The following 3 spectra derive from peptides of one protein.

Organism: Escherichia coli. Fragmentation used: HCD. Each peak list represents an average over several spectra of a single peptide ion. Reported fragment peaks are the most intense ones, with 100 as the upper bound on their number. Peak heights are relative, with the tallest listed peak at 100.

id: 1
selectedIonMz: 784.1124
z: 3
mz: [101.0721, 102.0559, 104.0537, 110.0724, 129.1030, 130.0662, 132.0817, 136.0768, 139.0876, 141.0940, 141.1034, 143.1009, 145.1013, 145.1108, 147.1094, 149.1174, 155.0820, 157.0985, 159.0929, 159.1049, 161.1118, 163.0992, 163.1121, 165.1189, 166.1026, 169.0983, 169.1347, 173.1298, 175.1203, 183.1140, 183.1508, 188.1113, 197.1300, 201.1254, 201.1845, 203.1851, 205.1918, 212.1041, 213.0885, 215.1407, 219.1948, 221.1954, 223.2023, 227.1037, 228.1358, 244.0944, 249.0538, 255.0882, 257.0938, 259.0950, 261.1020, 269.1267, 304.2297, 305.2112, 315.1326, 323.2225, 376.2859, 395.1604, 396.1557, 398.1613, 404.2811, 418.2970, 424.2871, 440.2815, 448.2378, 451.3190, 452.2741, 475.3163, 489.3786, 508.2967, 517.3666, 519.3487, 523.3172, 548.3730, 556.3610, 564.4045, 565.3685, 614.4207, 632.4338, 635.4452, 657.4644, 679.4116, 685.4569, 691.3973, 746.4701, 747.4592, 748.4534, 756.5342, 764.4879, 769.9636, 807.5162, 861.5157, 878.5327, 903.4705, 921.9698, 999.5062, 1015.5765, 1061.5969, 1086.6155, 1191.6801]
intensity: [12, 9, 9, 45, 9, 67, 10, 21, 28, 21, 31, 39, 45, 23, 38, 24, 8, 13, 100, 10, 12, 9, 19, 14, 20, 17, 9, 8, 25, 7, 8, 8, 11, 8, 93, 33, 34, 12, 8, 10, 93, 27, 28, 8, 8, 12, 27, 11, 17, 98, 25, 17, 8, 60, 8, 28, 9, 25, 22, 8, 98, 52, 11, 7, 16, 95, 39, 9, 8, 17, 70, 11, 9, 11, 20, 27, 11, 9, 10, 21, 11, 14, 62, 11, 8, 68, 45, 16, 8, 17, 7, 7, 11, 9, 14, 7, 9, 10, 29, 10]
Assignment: [+304.2054]-ITLDPNGAWSLNEAIK[+304.2054]
Posterior probability: 99%
Assigned peaks:
- 102.0559: Imm-E
- 159.0929: Imm-W
- 305.2112: whole tag
- 418.2970: b1
- 451.3190: y1
- 519.3487: b2
- 564.4045: y2
- 614.4207: b3-H2O
- 632.4338: b3
- 635.4452: y3
- 746.4701: y4-H2O
- 747.4592: b4
- 748.4534: b4 M+1
- 764.4879: y4
- 861.5157: y5-NH3
- 878.5327: y5
- 1015.5765: b7
- 1086.6155: b8

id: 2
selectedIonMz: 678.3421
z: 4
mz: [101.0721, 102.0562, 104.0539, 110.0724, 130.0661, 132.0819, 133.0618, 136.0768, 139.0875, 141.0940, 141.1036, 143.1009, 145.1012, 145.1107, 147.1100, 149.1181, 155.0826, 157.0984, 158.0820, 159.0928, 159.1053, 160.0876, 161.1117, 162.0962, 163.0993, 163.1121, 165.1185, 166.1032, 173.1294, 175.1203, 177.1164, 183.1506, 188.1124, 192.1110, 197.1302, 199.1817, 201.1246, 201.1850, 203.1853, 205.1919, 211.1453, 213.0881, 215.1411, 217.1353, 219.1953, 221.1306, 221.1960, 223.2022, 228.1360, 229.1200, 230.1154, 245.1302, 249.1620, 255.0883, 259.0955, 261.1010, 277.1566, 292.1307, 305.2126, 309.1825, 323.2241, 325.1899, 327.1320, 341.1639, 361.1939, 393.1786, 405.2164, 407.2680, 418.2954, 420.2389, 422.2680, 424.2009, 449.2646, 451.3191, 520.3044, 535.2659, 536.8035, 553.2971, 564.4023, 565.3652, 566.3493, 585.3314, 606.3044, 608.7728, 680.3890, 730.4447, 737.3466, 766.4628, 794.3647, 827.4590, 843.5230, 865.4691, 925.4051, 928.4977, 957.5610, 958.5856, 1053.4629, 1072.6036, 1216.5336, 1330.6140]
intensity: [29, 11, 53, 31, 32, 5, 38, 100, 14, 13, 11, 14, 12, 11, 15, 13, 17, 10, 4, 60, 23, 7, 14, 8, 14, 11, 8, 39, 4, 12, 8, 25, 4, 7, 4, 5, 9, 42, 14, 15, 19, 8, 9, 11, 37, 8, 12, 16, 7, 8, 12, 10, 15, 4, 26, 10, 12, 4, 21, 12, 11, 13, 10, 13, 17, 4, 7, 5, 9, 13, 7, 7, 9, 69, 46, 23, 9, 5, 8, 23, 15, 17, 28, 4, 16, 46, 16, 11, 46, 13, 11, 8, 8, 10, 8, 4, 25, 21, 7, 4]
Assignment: [+304.2054]-DDAMGMQYLIPGWTFDNK[+304.2054]
Posterior probability: 99%
Assigned peaks:
- 101.0721: Imm-Q
- 104.0539: Imm-M
- 136.0768: Imm-Y
- 159.0928: Imm-W
- 305.2126: whole tag
- 341.1639: PGW internal
- 405.2164: QYL internal
- 420.2389: b1
- 451.3191: y1
- 535.2659: b2
- 565.3652: y2
- 606.3044: b3
- 680.3890: y3
- 737.3466: b4
- 794.3647: b5
- 827.4590: y4
- 925.4051: b6
- 928.4977: y5
- 1053.4629: b7
- 1216.5336: b8

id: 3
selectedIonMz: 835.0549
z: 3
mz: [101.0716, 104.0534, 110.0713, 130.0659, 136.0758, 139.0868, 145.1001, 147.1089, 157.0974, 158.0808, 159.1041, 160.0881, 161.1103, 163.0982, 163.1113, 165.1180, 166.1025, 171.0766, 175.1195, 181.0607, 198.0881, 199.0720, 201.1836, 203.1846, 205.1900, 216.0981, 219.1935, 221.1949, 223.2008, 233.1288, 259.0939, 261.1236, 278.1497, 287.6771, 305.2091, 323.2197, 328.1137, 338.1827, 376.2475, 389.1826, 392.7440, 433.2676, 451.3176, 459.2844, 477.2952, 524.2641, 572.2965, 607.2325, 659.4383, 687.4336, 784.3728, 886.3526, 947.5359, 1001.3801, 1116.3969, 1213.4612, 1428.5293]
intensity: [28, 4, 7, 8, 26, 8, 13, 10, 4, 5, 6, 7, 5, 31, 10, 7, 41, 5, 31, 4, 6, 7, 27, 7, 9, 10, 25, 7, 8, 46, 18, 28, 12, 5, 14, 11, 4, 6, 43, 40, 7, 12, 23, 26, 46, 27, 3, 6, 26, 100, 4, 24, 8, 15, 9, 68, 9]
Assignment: [+304.2054]-ATPLPYQSQPDDSC[+57.0215]DWYR
Posterior probability: 99%
Assigned peaks:
- 101.0716: Imm-Q
- 136.0758: Imm-Y
- 175.1195: y1
- 198.0881: QS-H2O internal
- 216.0981: QS internal
- 233.1288: PY-CO internal
- 261.1236: PY internal
- 305.2091: whole tag
- 328.1137: PDD internal
- 338.1827: y2
- 376.2475: b1
- 389.1826: PYQ internal
- 459.2844: b2-H2O
- 477.2952: b2
- 524.2641: y3
- 607.2325: y9++
- 659.4383: a4
- 687.4336: b4
- 886.3526: y6
- 947.5359: b6
- 1001.3801: y7
- 1116.3969: y8
- 1213.4612: y9
- 1428.5293: y11

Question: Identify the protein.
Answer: Glucarate dehydratase (gudD, P0AES2).

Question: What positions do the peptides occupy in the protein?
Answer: ATPLPYQSQPDDSCDWYR (159-176), ITLDPNGAWSLNEAIK (232-247), DDAMGMQYLIPGWTFDNK (423-440).

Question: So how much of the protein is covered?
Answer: The sequence coverage is 52 of 446 residues, equal to 12%.